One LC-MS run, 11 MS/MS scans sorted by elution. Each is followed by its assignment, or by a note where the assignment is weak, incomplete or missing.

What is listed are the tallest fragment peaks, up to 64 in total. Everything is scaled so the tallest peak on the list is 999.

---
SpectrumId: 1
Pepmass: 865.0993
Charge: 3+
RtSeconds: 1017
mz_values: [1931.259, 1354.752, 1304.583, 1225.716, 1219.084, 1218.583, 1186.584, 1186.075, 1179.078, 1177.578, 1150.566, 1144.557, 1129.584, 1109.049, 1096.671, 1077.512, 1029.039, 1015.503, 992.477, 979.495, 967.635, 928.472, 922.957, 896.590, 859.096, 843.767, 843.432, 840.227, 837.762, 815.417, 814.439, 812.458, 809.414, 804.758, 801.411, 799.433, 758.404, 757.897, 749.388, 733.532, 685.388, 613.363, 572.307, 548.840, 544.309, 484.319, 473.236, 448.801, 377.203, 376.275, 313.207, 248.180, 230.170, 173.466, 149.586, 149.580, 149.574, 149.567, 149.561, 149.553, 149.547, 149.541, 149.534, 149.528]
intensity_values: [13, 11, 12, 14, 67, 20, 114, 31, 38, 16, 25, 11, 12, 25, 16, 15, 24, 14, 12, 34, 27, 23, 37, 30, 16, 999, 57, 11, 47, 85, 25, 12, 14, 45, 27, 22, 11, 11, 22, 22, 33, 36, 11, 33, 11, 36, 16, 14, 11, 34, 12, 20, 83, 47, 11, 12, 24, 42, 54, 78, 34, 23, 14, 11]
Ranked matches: {"(tmt)-M(ox)C(cam)VLNESC(cam)EEEAYK(tmt)K(tmt)": "99%"}
Modified residues: a TMT 6/10/11-plex tag on the N-terminus, oxidation on M1, carbamidomethylation on C2, carbamidomethylation on C8, a TMT 6/10/11-plex tag on K14 and a TMT 6/10/11-plex tag on K15; Molecular formula: C101[13C]12H184N23[15N]3O36S3; Backbone bonds with an ion: 13 of 14; Observed mass: 2592.276 Da
Fragment matches: y1 +K(tmt) (376.275), y2 +K(tmt) (733.532), y3 +Y (896.590), y3²⁺ (448.801), y4 +A (967.635), y4²⁺ (484.319), y5 +E (1096.671), y5²⁺ (548.840), y6 +E (1225.716), y6²⁺ (613.363), y7 +E (1354.752), y8²⁺ +C(cam) (757.897), y9²⁺ +S (801.411), y11²⁺ +NE (922.957), y12²⁺ +L (979.495), y13²⁺ +V (1029.039), y14²⁺ +C(cam) (1109.049), b1 +(tmt)-M(ox) (377.203), b4 +C(cam)VL (749.388), b6 +NE (992.477), b2-CH4SO (473.236), b3-CH4SO (572.307), b4-CH4SO (685.388), b5-CH4SO (799.433), b6-CH4SO (928.472), b7-CH4SO (1015.503), b9-CH4SO (1304.583), parent-CH4SO³⁺ (843.767), parent-H2O³⁺ (859.096), tag ion (230.170), y8²⁺ isotope (758.404)

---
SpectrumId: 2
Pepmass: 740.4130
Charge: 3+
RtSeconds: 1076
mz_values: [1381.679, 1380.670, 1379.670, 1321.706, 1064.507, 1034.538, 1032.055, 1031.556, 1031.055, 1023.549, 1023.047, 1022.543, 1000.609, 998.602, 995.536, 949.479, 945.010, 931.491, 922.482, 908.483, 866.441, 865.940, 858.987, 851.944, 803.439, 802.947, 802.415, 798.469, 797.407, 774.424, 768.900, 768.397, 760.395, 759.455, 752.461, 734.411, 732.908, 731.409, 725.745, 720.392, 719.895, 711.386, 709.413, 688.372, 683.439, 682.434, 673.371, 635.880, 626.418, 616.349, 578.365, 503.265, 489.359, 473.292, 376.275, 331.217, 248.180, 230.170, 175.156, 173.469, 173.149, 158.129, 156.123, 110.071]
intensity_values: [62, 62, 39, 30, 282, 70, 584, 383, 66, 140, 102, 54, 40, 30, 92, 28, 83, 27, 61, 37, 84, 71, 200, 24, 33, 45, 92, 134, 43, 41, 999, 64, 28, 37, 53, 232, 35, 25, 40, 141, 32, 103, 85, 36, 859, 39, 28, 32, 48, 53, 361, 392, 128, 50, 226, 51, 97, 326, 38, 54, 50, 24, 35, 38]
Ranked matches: {"(tmt)-TGDIGEFDK(tmt)N(deam)GHLK(tmt)": "99%"}
Modified residues: a TMT 6/10/11-plex tag on the N-terminus, a TMT 6/10/11-plex tag on K9, deamidation on N10 and a TMT 6/10/11-plex tag on K14; Molecular formula: C90[13C]12H162N21[15N]3O30; Backbone bonds with an ion: 12 of 13; Observed mass: 2218.217 Da
Fragment matches: y1 +K(tmt) (376.275), y2 +L (489.359), y3 +H (626.418), y4 +G (683.439), y5 +N(deam) (798.469), y6²⁺ +K(tmt) (578.365), y7²⁺ +D (635.880), y8²⁺ +F (709.413), y11²⁺ +IGE (858.987), y13²⁺ +GD (945.010), b1 +(tmt)-T (331.217), b3 +GD (503.265), b4 +I (616.349), b5 +G (673.371), b6 +E (802.415), b7 +F (949.479), b8 +D (1064.507), b9²⁺ +K(tmt) (711.386), b10²⁺ +N(deam) (768.900), b11²⁺ +G (797.407), b12²⁺ +H (865.940), b13²⁺ +L (922.482), parent-H2O³⁺ (734.411), internal DK(tmt) (473.292), immonium H (110.071), tag ion (230.170), b12²⁺ isotope (866.441)

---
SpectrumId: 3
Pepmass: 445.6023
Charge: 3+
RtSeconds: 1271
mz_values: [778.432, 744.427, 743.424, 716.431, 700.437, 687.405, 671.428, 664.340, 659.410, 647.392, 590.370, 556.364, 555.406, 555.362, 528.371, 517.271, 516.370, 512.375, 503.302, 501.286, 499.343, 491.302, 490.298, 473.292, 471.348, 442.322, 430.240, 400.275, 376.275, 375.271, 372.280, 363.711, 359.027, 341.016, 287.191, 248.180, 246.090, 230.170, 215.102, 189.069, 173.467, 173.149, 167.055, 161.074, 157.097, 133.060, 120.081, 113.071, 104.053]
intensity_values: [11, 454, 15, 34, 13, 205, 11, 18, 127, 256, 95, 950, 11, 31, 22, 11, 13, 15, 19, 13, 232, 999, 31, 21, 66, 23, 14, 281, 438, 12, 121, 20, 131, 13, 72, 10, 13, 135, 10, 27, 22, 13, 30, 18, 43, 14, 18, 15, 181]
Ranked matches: {"(tmt)-GLVGMGVDK(tmt) picked at isotope +1": "99%"}
Modified residues: a TMT 6/10/11-plex tag on the N-terminus and a TMT 6/10/11-plex tag on K9; Molecular formula: C53[13C]8H106N12[15N]2O16S; Backbone bonds with an ion: 8 of 8; Observed mass: 1333.785 Da (M+1 peak)
Fragment matches: y1 +K(tmt) (376.275), y2 +D (491.302), y3 +V (590.370), y4 +G (647.392), y5 +M (778.432), b1 +(tmt)-G (287.191), b2 +L (400.275), b3 +V (499.343), b4 +G (556.364), b5 +M (687.405), b6 +G (744.427), y2-H2O (473.292), a2 (372.280), a3 (471.348), a4 (528.371), a5 (659.410), a6 (716.431), internal VG (157.097), internal GM-CO (161.074), internal GM (189.069), internal VD (215.102), internal GMG (246.090), immonium M (104.053), tag ion (230.170)

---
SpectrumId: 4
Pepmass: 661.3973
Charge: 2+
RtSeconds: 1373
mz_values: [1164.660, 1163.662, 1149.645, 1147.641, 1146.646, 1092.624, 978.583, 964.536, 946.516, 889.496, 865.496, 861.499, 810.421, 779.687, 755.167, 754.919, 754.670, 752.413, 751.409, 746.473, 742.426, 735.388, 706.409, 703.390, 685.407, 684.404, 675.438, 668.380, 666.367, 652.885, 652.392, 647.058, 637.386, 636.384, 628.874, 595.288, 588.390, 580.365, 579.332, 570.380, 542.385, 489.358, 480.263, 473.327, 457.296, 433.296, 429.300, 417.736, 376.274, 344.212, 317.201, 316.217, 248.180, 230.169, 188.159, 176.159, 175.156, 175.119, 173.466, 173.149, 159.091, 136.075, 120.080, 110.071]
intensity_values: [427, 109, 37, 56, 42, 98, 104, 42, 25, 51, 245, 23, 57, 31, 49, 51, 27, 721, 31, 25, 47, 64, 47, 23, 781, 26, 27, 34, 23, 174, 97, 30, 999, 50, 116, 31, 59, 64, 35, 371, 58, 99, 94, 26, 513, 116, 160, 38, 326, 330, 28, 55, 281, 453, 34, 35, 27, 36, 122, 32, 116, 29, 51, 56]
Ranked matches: {"(tmt)-NLIN(deam)GFGK(tmt)": "99%"}
Modified residues: a TMT 6/10/11-plex tag on the N-terminus, deamidation on N4 and a TMT 6/10/11-plex tag on K8; Molecular formula: C55[13C]8H102N12[15N]2O16; Backbone bonds with an ion: 7 of 7; Observed mass: 1320.780 Da
Fragment matches: y1 +K(tmt) (376.274), y2 +G (433.296), y3 +F (580.365), y4 +G (637.386), y5 +N(deam) (752.413), y6 +I (865.496), y7 +L (978.583), b1 +(tmt)-N (344.212), b2 +L (457.296), b3 +I (570.380), b4 +N(deam) (685.407), b5 +G (742.426), b6 +F (889.496), b7 +G (946.516), y5-NH3 (735.388), b4-NH3 (668.380), a1 (316.217), a2 (429.300), a3 (542.385), a6 (861.499), parent-H2O²⁺ (652.392), parent-NH3²⁺ (652.885), immonium F (120.080), tag ion (230.169)

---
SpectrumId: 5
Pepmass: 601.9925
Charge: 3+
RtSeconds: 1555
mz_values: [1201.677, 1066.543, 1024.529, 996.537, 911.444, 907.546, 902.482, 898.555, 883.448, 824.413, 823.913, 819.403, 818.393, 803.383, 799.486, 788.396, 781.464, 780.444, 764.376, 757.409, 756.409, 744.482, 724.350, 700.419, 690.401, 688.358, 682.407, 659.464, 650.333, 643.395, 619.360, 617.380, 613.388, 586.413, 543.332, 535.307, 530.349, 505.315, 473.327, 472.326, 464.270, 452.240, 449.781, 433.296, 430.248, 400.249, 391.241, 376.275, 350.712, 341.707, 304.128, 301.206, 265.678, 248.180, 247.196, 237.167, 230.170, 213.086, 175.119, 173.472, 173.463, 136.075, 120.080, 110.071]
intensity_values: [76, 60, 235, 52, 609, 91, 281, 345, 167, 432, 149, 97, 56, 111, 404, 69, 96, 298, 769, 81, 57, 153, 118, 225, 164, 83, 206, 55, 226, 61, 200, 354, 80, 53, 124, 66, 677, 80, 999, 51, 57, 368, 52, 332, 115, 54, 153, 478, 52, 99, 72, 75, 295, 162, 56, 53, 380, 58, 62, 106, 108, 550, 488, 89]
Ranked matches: {"(tmt)-AYAN(deam)NFLYSPGK(tmt)": "98%"}
Modified residues: a TMT 6/10/11-plex tag on the N-terminus, deamidation on N4 and a TMT 6/10/11-plex tag on K12; Molecular formula: C79[13C]8H128N16[15N]2O23; Backbone bonds with an ion: 11 of 11; Observed mass: 1802.956 Da
Fragment matches: y1 +K(tmt) (376.275), y2 +G (433.296), y3 +P (530.349), y3²⁺ (265.678), y4 +S (617.380), y5 +Y (780.444), b1 +(tmt)-A (301.206), b2 +Y (464.270), b3 +A (535.307), b4 +N(deam) (650.333), b5 +N (764.376), b6 +F (911.444), b7 +L (1024.529), a6 (883.448), a7 (996.537), parent²⁺ (902.482), immonium F (120.080), immonium Y (136.075), tag ion (230.170)

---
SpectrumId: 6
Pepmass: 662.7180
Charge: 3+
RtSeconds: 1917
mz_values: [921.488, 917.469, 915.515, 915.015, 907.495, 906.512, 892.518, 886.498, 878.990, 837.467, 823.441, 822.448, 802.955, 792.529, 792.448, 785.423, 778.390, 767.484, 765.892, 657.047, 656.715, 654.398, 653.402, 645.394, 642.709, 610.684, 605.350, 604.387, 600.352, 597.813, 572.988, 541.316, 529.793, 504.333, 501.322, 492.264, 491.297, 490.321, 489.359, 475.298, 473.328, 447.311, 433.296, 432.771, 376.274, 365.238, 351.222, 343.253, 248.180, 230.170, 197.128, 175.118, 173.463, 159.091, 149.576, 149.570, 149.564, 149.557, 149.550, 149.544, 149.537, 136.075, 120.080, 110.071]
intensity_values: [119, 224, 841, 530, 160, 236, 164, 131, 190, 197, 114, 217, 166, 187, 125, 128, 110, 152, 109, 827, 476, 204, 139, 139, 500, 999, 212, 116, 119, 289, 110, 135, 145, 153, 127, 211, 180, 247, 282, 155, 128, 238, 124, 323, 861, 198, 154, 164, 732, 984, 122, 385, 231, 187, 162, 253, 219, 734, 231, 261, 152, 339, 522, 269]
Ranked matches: {"(tmt)-LFPVIEEDK(tmt)FLR + a sodium ion in place of a proton (+21.982 Da) (site open)": "25%"}
Observed mass: 1985.132 Da
Fragment matches: y1 +R (175.118), y4 +K(tmt)FL (792.529), y6²⁺ +ED(na) (529.793), y11²⁺ (822.448), b1 +(tmt)-L (343.253), b2 +F (490.321), b11²⁺ (906.512), parent-H2O³⁺ (656.715), parent-NH3³⁺ (657.047), immonium F (120.080), tag ion (230.170)

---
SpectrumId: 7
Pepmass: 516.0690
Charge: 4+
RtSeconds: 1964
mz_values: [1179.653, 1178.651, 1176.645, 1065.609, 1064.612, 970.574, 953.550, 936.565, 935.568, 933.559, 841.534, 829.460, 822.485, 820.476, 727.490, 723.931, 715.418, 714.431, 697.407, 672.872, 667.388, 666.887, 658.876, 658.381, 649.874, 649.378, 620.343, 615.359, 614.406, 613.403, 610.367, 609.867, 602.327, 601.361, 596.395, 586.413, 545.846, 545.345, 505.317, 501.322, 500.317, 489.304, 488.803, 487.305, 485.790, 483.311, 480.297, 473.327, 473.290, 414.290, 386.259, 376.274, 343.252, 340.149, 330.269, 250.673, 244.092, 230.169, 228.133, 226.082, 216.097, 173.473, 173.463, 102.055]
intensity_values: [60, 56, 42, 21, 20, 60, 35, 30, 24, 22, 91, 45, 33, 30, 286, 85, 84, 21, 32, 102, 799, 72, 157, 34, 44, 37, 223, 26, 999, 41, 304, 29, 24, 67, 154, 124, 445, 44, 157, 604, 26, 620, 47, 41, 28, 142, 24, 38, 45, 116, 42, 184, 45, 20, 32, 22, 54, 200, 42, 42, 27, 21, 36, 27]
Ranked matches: {"(tmt)-LASLLNELK(tmt)DEK(tmt) picked at isotope +1": "99%"}
Modified residues: a TMT 6/10/11-plex tag on the N-terminus, a TMT 6/10/11-plex tag on K9 and a TMT 6/10/11-plex tag on K12; Molecular formula: C84[13C]12H165N18[15N]3O27; Backbone bonds with an ion: 11 of 11; Observed mass: 2060.247 Da (M+1 peak)
Fragment matches: y1 +K(tmt) (376.274), y2 +E (505.317), y3 +D (620.343), y4²⁺ +K(tmt) (489.304), y5²⁺ +L (545.846), y6²⁺ +E (610.367), y7²⁺ +N (667.388), y8²⁺ +L (723.931), b1 +(tmt)-L (343.252), b2 +A (414.290), b3 +S (501.322), b4 +L (614.406), b5 +L (727.490), b6 +N (841.534), b7 +E (970.574), y2-H2O (487.305), y3-H2O (602.327), y4-H2O²⁺ (480.297), y6-H2O²⁺ (601.361), y7-H2O²⁺ (658.381), y7-NH3²⁺ (658.876), y8-NH3²⁺ (715.418), b3-H2O (483.311), b4-H2O (596.395), b7-NH3 (953.550), a3 (473.327), a4 (586.413), internal NE-CO (216.097), internal NE-H2O (226.082), internal LN (228.133), internal NE (244.092), internal K(tmt)D (473.290), internal NELK(tmt) (714.431), immonium E (102.055), tag ion (230.169)

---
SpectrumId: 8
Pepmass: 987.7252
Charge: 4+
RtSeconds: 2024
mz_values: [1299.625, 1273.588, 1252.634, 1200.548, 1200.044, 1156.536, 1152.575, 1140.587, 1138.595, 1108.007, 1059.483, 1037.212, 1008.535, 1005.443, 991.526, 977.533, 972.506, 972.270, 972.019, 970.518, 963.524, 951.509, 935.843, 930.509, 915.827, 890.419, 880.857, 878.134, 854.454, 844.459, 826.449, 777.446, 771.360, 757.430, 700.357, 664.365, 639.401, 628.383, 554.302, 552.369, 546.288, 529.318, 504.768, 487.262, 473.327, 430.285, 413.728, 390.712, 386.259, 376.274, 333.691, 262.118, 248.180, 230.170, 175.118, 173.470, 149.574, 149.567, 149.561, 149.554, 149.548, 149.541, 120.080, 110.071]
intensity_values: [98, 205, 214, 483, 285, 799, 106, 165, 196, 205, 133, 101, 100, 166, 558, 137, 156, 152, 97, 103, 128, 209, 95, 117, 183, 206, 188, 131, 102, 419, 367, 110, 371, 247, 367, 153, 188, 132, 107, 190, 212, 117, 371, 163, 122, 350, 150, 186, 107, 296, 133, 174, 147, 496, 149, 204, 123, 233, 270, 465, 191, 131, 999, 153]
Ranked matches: {"(tmt)-TVPTESFFNFFSPPK(tmt)PPTDDDDDAASDIEER picked at isotope +3": "99%"}
Modified residues: a TMT 6/10/11-plex tag on the N-terminus and a TMT 6/10/11-plex tag on K15; Molecular formula: C170[13C]8H260N38[15N]2O61; Backbone bonds with an ion: 17 of 30; Observed mass: 3946.872 Da (M+3 peak)
Fragment matches: y1 +R (175.118), y4 +IEE (546.288), y8 (890.419), y9 +D (1005.443), y16²⁺ (880.857), y17²⁺ +K(tmt) (1059.483), y18²⁺ +P (1108.007), y19²⁺ +P (1156.536), y19³⁺ (771.360), y20²⁺ +S (1200.044), y21²⁺ +F (1273.588), b2 +(tmt)-TV (430.285), b4 +PT (628.383), b5 +E (757.430), b6 +S (844.459), b7 +F (991.526), b8 +F (1138.595), b9 +N (1252.634), b6-H2O (826.449), internal FN (262.118), internal PPK(tmt) (552.369), internal SPPK(tmt) (639.401), immonium F (120.080), tag ion (230.170), y20²⁺ isotope (1200.548)

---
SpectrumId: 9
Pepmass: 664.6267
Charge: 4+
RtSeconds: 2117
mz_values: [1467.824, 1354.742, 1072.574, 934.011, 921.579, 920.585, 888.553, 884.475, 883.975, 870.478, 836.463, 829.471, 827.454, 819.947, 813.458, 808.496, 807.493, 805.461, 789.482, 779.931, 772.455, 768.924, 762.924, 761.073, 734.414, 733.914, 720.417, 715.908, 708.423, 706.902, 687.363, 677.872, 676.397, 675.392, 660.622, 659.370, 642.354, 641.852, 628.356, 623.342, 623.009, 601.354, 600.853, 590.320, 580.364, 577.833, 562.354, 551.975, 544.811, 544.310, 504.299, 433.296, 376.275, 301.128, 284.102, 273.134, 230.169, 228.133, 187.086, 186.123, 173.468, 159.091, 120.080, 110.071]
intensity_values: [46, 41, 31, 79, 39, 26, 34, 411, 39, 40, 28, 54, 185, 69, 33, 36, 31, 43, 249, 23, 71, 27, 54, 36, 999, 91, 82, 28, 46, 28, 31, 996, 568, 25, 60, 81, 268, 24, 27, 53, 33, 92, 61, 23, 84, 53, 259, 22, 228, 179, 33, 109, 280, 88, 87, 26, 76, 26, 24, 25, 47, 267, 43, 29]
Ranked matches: {"(tmt)-K(tmt)AE(cam)YFEAIWNVINWK(tmt)": "70%"}
Observed mass: 2654.478 Da
Fragment matches: y1 +K(tmt) (376.275), y2 +W (562.354), y3 +N (676.397), y4 +I (789.482), y5 +V (888.553), b4²⁺ (504.299), b5²⁺ +F (577.833), b6²⁺ +E (642.354), b7 +A (1354.742), b7²⁺ (677.872), b8 +I (1467.824), b8²⁺ (734.414), b9²⁺ +W (827.454), b10²⁺ +N (884.475), b11²⁺ +V (934.011), y3-NH3 (659.370), y4-NH3 (772.455), internal IN (228.133), internal WN-CO (273.134), internal WN (301.128), immonium F (120.080), immonium W (159.091), tag ion (230.169)

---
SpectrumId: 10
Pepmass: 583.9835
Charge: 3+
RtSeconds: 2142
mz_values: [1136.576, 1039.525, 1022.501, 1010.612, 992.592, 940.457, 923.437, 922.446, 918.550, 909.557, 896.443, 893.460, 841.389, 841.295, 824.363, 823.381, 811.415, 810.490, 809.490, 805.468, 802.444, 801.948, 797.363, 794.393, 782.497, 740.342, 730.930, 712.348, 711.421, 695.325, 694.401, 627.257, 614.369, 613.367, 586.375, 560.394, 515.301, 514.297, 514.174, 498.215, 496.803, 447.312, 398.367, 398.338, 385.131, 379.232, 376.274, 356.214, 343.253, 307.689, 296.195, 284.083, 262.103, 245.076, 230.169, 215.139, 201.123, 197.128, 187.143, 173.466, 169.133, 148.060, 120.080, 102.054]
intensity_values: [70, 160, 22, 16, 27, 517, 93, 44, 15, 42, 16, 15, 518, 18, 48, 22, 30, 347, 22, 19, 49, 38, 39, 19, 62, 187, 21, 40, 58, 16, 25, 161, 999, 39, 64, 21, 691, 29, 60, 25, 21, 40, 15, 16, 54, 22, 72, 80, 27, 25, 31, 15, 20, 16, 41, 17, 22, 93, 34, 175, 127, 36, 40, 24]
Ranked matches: {"(tmt)-LGDVPVVTLLETNE and a sodium ion in place of a proton (+21.982 Da), position not fixed by the fragments": "90%"}
Observed mass: 1748.929 Da
Fragment matches: y1 +E (148.060), y2 +N (262.103), y4 +E(na)T (514.174), y5 +L (627.257), y6 +L (740.342), y7 +T (841.389), y8 +V (940.457), y9 +V (1039.525), y10 +P (1136.576), b1 +(tmt)-L (343.253), b3 +GD (515.301), b4 +V (614.369), b5 +P (711.421), b6 +V (810.490), b7 +V (909.557), b8 +T (1010.612), y2-NH3 (245.076), y7-H2O (823.381), y7-NH3 (824.363), y8-H2O (922.446), y8-NH3 (923.437), y9-NH3 (1022.501), b8-H2O (992.592), a4 (586.375), a6 (782.497), internal VP-CO (169.133), internal TL-CO (187.143), internal VP (197.128), internal VT (201.123), internal TL (215.139), internal VPV (296.195), immonium E (102.054), tag ion (230.169)

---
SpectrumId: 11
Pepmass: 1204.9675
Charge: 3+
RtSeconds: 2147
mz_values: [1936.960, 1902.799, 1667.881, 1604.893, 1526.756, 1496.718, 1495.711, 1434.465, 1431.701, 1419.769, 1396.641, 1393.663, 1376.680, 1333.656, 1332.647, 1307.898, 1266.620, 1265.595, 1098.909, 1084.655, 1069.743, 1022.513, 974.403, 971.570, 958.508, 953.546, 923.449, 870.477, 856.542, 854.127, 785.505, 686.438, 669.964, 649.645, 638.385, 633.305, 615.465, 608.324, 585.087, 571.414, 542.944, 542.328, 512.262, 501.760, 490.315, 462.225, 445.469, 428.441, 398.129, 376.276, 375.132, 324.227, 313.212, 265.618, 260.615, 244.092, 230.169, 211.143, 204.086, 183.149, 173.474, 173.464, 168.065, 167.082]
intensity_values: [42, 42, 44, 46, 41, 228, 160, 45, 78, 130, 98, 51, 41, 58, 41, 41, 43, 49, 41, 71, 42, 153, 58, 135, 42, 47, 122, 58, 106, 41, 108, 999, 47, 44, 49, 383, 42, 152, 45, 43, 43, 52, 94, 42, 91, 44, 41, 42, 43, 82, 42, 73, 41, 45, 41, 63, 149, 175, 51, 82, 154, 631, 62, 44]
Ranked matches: {"(tmt)-QYSPM(ox)AVNEMVPLIFAGVN(deam)GYLDAVPVNK(tmt) picked at isotope +1": "90%"}
Modified residues: a TMT 6/10/11-plex tag on the N-terminus, oxidation on M5, deamidation on N19 and a TMT 6/10/11-plex tag on K29; Molecular formula: C159[13C]8H261N35[15N]2O47S2; Backbone bonds with an ion: 14 of 28; Observed mass: 3611.881 Da (M+1 peak)
Fragment matches: y1 +K(tmt) (376.276), y2 +N (490.315), y4 +PV (686.438), y5 +V (785.505), y6 +A (856.542), y7 +D (971.570), y8 +L (1084.655), y11 +N(deam)GY (1419.769), b3 +(tmt)-QYS (608.324), b6 +PM(ox)A (923.449), b7 +V (1022.513), b9 +NE (1265.595), b10 +M (1396.641), b11 +V (1495.711), y7-H2O (953.546), b10-CH4SO (1332.647), internal PLI (324.227), internal NEM (375.132), internal PLIFA (542.328), tag ion (230.169), b10-CH4SO isotope (1333.656), b11 isotope (1496.718)

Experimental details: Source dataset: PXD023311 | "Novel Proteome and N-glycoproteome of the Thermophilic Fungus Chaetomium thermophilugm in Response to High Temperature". The sample was sourced from Thermochaetoides thermophila. Sample details: strain: CGMCC 3.17990; material: mycelium; medium: CCM medium; time: 3 days growth; temperature: 30, 50 and 55 °C mixed in one TMT set; fraction: 12. The digest was prepared with trypsin. Fragmentation was carried out by HCD, with Q Exactive Plus as the instrument.